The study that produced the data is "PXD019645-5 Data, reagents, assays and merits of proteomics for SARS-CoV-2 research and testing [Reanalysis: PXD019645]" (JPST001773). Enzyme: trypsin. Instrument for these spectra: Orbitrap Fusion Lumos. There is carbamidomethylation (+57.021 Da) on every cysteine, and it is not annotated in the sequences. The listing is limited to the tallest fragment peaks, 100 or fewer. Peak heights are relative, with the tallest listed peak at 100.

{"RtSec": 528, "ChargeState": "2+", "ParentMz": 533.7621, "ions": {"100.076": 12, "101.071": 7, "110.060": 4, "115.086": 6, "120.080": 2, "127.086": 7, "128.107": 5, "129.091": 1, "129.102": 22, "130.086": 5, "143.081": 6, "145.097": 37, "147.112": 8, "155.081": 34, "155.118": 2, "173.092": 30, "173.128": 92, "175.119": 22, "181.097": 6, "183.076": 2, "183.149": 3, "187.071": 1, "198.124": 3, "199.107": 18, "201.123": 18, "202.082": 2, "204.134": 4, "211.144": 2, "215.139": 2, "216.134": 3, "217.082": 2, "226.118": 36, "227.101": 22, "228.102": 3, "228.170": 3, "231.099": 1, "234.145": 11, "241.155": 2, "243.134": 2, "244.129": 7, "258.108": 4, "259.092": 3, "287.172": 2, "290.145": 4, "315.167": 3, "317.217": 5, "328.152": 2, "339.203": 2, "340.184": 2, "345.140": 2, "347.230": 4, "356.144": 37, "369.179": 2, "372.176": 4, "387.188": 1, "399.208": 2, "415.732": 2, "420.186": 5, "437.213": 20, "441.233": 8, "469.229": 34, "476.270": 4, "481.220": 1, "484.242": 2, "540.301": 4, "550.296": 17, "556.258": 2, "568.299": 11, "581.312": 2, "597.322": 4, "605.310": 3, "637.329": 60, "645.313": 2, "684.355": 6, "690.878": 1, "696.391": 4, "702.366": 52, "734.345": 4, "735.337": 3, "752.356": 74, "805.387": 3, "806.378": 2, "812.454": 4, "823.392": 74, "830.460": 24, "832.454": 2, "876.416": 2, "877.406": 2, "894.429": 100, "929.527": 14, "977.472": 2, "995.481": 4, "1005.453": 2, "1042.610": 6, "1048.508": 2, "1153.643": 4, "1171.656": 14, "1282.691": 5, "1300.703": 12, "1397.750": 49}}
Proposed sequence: ATAADSLFDR
Probability: 0.99
Precursor error: +0.5 ppm
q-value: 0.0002
Neutral mass: 1065.510 Da
Peak identities: internal AA-28 115.086, imm(F) 120.080, internal AA 143.081, a2 145.097, b2-18 155.081, b2 173.092, internal SL-28 173.128, y1 175.119, internal AD 187.071, internal SL 201.123, a3 216.134, b3-18 226.118, b3 244.129, internal AAD 258.108, a4 287.172, y2 290.145, b4 315.167, internal AADS 345.140, internal ADSL 387.188, y3-17 420.186, y3 437.213, y4 550.296, y5 637.329, y6-18 734.345, y6-17 735.337, y6 752.356, y7-18 805.387, y7 823.392, y8-18 876.416, y8-17 877.406, y8 894.429, y9-18 977.472, y9 995.481